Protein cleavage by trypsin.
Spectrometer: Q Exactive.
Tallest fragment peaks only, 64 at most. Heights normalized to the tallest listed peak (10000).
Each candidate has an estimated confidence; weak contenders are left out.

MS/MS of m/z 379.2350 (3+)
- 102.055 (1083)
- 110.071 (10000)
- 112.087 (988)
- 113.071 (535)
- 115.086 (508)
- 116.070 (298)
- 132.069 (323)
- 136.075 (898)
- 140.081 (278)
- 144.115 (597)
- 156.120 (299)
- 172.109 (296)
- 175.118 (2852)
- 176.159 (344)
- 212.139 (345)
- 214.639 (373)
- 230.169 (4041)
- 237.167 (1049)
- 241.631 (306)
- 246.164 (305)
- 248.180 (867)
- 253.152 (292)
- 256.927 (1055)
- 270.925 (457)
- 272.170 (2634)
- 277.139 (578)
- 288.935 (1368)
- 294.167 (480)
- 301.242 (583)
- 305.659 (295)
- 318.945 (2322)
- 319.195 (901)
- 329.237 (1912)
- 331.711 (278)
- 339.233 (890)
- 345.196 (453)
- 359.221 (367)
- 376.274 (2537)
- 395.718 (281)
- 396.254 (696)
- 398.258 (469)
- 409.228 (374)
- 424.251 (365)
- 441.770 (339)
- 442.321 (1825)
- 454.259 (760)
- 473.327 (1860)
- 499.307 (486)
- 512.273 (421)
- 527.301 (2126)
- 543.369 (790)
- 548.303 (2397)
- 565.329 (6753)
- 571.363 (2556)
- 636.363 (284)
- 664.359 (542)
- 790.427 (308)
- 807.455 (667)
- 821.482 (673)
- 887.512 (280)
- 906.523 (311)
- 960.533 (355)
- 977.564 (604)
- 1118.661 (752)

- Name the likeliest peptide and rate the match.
  [TMT6plex]-VLEHRPR [very strong, 99%]

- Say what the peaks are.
  102.06 Imm-E, 110.07 Imm-H, 112.09 Imm-R-NH3, 175.12 y1, 214.64 y3^2, 230.17 whole tag, 272.17 y2, 294.17 internal HR, 301.24 a1, 329.24 b1, 395.72 y6-NH3^2, 424.25 b5-NH3^2, 442.32 b2, 543.37 a3, 548.30 y4-NH3, 565.33 y4, 571.36 b3, 790.43 y6-NH3, 807.46 y6

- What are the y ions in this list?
  y1, y2, y3, y4 and y6.

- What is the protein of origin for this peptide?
  Histone deacetylase complex subunit SAP130 C-terminal domain-containing protein (NEMVEDRAFT_v1g223286, A7T788), residues 326 to 332.

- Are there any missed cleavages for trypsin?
  None were missed.

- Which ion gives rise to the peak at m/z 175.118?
  The ion y1 accounts for m/z 175.118: the last residue (R), charge 1+.